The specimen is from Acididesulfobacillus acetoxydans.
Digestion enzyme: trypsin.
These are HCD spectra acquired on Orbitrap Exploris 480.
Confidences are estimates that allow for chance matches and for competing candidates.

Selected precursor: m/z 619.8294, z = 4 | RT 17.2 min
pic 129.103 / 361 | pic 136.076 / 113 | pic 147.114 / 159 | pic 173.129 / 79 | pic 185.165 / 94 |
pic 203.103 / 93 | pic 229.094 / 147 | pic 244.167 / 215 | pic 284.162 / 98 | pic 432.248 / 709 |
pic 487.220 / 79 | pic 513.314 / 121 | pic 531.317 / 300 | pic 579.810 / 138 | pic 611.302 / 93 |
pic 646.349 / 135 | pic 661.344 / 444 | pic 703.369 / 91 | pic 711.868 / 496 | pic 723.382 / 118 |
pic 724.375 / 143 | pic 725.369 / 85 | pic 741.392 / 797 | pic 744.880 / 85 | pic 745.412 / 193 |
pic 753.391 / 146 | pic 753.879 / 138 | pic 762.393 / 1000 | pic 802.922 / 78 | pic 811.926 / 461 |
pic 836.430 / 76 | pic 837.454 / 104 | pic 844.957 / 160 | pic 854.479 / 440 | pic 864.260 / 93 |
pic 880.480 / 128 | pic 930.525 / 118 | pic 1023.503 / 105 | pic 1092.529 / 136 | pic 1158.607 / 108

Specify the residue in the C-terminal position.
Lysine [K].

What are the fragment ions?
762.393: y14^2
741.392: b7
432.248: y4
711.868: y13^2
811.926: y15^2
661.344: y12^2
854.479: b8
129.103: y1-18
531.317: y5
745.412: y7
147.114: y1
229.094: b2
753.391: y14-18^2
579.810: y11^2
753.879: y14-17^2
646.349: y6
723.382: b7-18
930.525: y9
136.076: Imm-Y
1158.607: y11
837.454: b8-17
284.162: internal PSV
203.103: internal TT
802.922: y15-18^2

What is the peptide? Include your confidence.
#1 NNTKPSVIVTTYNNGKVDVPSTK 0.90